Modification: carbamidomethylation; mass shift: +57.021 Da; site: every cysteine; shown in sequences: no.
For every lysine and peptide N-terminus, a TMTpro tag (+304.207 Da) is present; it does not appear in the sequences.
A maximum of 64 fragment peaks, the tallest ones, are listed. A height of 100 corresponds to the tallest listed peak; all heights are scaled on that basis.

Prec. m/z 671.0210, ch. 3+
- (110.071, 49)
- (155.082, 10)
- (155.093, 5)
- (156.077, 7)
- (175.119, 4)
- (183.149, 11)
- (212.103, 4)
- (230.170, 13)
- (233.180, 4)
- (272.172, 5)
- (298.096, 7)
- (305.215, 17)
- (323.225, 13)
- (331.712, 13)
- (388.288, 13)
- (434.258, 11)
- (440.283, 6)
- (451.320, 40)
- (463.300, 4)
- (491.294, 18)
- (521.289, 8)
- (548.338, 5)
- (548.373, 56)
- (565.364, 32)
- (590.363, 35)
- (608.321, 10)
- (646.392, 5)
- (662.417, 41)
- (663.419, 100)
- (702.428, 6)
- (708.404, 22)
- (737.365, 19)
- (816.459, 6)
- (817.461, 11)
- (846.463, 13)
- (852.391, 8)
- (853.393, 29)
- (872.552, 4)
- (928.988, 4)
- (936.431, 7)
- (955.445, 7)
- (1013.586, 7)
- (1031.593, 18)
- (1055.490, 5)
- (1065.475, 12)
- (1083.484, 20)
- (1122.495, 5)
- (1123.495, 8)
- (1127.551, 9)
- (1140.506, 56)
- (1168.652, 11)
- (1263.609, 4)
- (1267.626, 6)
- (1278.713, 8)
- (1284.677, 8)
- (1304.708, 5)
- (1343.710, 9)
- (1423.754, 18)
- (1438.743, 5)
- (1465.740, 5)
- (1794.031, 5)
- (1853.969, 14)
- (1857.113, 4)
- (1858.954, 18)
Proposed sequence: ESSEDTEGPLPNK
Confidence in the match: 0.99
Also possible: none close
PTMs: only the fixed ones; Chemical formula: C73[13C]14H141N17[15N]4O32; Monoisotopic mass: 2010.0403 Da; Error: +0.5 ppm; Explained intensity: 22%; Cleavages seen: 9 of 12; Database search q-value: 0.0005; Protein: Protein SON (Son, F1MAQ7); Protein positions: 1721-1733
Peak identities: 305.215 cleaved tag; 331.712 y3²⁺; 434.258 b1; 451.320 y1; 521.289 b2; 548.338 y2-NH3; 565.364 y2; 608.321 b3; 662.417 y3; 737.365 b4; 852.391 b5; 872.552 y5

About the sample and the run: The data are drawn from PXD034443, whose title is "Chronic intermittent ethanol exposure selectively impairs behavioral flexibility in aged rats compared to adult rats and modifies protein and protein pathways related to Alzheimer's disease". The sample material stems from Rattus norvegicus. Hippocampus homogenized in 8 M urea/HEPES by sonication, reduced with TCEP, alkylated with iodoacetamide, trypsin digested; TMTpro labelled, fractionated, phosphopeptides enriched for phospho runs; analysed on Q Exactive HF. Recorded for this sample: material: hippocampus; time: young adult (8 weeks old at start); tmt mix: ethanol gavage and water gavage rats; fraction: 11. The sample was digested using trypsin. The instrument used was Q Exactive HF.